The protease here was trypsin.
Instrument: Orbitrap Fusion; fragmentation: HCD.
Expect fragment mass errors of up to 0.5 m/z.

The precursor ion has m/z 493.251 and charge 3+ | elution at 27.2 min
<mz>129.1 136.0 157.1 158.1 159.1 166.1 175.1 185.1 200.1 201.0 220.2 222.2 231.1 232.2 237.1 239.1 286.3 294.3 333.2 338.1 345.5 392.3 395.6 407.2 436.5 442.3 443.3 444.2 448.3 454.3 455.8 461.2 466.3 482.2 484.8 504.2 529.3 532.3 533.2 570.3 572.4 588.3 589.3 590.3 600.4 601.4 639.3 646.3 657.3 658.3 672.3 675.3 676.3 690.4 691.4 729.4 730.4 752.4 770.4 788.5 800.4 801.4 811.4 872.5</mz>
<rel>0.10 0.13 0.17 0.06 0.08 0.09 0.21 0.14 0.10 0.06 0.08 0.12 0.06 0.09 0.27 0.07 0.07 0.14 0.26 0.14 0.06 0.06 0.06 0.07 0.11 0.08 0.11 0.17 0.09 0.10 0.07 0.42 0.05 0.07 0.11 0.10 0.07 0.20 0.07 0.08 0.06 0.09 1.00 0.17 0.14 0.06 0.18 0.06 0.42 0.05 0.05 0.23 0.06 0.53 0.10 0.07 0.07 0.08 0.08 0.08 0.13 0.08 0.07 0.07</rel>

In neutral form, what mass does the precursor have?
A neutral mass of 1476.731 Da follows from (m/z − 1.00728) × 3.

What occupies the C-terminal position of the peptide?
R (arginine).

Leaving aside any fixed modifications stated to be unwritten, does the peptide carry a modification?
No, there is none to report.

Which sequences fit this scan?
1. VHTSYSLTGAQTGR | almost certain, 99%

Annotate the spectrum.
mz,ion
589.3,y6
690.4,y7
461.2,y4
657.3,b6-H2O
237.1,b2
333.2,y3
675.3,b6
175.1,y1
532.3,y5
444.2,y4-NH3
157.1,y1-H2O
590.3,y6 isotope
338.1,b6++ or b3
136.0,imm Y
443.3,y4-H2O
691.4,y7 isotope
588.3,b5
232.2,y2
770.4,b7-H2O
788.5,b7
570.3,b5-H2O
872.5,y9-H2O
407.2,b4-H2O
533.2,y5 isotope
231.1,y4++
572.4,y6-NH3
676.3,b6 isotope
658.3,b6-H2O isotope
672.3,y7-H2O

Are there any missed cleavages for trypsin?
None.

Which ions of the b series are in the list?
b2, b5, b6 and b7.